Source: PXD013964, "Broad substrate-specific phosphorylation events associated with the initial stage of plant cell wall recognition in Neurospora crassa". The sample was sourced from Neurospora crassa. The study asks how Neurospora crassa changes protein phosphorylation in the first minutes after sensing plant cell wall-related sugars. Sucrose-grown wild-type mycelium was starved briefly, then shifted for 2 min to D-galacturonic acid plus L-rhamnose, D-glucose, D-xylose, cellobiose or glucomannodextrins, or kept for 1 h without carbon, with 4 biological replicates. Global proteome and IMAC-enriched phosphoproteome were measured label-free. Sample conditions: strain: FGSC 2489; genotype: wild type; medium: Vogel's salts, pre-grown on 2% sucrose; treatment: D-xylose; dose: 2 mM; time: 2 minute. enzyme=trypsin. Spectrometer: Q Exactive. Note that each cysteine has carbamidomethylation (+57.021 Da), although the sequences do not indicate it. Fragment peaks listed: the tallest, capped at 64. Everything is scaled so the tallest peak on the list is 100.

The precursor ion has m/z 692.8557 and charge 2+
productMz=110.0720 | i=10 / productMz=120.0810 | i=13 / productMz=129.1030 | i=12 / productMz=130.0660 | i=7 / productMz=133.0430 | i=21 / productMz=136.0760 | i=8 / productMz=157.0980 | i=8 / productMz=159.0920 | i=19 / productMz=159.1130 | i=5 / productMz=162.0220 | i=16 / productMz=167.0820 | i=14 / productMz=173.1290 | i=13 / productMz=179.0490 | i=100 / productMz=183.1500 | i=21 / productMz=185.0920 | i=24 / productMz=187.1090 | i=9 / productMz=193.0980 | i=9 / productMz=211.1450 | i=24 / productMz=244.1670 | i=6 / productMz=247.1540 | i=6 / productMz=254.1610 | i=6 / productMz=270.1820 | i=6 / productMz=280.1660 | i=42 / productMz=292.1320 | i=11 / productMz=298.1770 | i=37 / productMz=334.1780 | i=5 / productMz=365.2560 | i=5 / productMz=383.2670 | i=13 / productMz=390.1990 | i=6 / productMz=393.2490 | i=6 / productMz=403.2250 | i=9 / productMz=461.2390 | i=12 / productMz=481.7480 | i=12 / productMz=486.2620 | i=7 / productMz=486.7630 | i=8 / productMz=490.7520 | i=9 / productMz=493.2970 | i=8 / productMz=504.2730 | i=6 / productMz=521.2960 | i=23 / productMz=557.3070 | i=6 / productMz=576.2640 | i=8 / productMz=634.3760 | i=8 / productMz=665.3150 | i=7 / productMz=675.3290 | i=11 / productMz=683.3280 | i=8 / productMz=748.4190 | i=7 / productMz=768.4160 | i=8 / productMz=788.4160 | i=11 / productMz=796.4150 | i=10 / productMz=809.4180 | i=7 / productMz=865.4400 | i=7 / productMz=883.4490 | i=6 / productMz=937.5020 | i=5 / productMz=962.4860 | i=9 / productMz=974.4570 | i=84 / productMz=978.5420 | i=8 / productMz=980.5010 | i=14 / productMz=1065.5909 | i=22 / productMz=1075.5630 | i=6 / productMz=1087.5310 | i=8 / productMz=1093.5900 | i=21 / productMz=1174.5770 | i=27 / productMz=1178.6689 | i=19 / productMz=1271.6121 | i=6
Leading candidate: LPSIPRPNMSIC (0.99)
Mods: only the fixed ones | Molecular formula: C59H101N17O17S2 | Monoisotopic mass: 1383.7003 Da | Intensity explained: 55% | Source protein: Large ribosomal subunit protein uL1 (crp-74, Q7RZS0) | Protein positions: 55-66 | Taxon: Neurospora crassa | Observed mass: 1383.697 Da | Peptide ends: one end was not made by the enzyme | Residues whose order the peaks leave open: P5-S10
Matched peaks:
179.0490 y1
292.1320 y2
974.4570 y8
1087.5310 y9
1174.5770 y10
1271.6121 y11
211.1450 b2
298.1770 b3
1093.5900 b10
280.1660 b3-H2O
393.2490 b4-H2O
1075.5630 b10-H2O
183.1500 a2
270.1820 a3
1065.5909 a10
157.0980 internal PS-CO
167.0820 internal PS-H2O
185.0920 internal PS
254.1610 internal PR
683.3280 internal PRPNMS
133.0430 imm(C(cam))